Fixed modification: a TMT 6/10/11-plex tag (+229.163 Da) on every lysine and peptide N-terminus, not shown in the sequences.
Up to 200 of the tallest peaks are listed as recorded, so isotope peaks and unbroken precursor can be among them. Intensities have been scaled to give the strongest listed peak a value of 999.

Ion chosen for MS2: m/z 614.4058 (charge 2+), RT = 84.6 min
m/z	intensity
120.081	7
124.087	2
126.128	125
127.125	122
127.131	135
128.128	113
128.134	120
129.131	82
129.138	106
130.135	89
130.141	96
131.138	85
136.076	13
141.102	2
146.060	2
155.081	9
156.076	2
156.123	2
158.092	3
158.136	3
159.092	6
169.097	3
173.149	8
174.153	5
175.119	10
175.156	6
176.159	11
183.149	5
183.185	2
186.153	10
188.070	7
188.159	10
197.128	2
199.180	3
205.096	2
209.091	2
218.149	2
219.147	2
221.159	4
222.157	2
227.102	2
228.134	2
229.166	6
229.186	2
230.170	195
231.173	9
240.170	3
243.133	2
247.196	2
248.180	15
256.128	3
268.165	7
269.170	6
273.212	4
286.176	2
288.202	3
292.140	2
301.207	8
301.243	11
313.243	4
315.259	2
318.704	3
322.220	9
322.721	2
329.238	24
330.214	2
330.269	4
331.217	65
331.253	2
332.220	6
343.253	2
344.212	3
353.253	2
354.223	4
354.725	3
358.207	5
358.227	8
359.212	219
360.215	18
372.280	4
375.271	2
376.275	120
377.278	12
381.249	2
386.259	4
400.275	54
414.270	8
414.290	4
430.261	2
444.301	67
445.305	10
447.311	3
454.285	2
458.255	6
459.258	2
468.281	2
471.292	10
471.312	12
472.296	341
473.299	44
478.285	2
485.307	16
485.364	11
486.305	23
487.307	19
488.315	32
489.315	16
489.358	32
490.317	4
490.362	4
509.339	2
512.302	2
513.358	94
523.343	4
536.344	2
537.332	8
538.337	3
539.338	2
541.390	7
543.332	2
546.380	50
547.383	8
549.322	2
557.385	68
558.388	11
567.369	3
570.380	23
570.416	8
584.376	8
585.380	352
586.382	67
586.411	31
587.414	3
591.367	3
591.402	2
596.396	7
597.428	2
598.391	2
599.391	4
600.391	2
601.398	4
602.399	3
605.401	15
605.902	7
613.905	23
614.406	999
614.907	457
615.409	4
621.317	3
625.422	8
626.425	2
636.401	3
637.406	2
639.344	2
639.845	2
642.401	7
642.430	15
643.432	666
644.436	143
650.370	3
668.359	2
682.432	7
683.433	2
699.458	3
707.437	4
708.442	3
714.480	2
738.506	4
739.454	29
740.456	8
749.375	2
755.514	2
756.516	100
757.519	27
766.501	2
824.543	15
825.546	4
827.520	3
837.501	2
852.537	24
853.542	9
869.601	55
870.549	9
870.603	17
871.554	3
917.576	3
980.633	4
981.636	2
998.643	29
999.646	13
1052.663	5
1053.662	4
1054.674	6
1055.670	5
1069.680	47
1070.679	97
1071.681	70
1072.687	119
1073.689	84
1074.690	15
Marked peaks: 376.275 y1 +K, 489.358 y2 +L, 546.380 y3 +G, 643.432 y4 +P, 322.220 y4++, 756.516 y5 +L, 869.601 y6 +L, 359.212 b1 +E, 472.296 b2 +L, 585.380 b3 +L, 682.432 b4 +P, 739.454 b5 +G, 852.537 b6 +L, 625.422 y4-H2O, 454.285 b2-H2O, 567.369 b3-H2O, 331.217 a1, 444.301 a2, 557.385 a3, 824.543 a6, 605.401 precursor-H2O++, 614.406 precursor++, 155.081 internal PG, 268.165 internal LPG, 381.249 internal LLPG, 230.170 tag ion, 126.128 reporter, 127.125 reporter, 127.131 reporter, 128.128 reporter, 128.134 reporter, 129.131 reporter, 129.138 reporter, 130.135 reporter, 130.141 reporter, 131.138 reporter, 231.173 tag ion M+1, 322.721 y4++ M+1, 332.220 a1 M+1, 360.215 b1 M+1, 377.278 y1 M+1, 445.305 a2 M+1, 473.299 b2 M+1, 490.362 y2 M+1, 547.383 y3 M+1, 558.388 a3 M+1, 586.382 b3 M+1, 605.902 precursor-H2O++ M+1, 614.907 precursor++ M+1, 615.409 precursor++ M+2, 626.425 y4-H2O M+1, 644.436 y4 M+1, 683.433 b4 M+1, 740.456 b5 M+1, 757.519 y5 M+1, 825.546 a6 M+1, 853.542 b6 M+1, 870.603 y6 M+1
Sequence: ELLPGLK
Confidence in the match: 99%
Other possibilities: n/a
Modified residues: only the fixed ones
Elemental formula: C52[13C]8H104N10[15N]2O14
Precursor error: -2.7 ppm
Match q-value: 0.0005
Protein: Xaa-Pro dipeptidase (Dip-C, Q9VG79)
Organism: Drosophila melanogaster
Order taken from the database: none

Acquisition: Material from Drosophila melanogaster was analysed. The sample: run type: fraction series; strain: w1118; material: thorax (skeletal muscle), male; mixed conditions: age 1 week and 8 weeks; fraction: 2. Protease used: trypsin. Mass spectrometer: Orbitrap Fusion. Fragmentation method: HCD.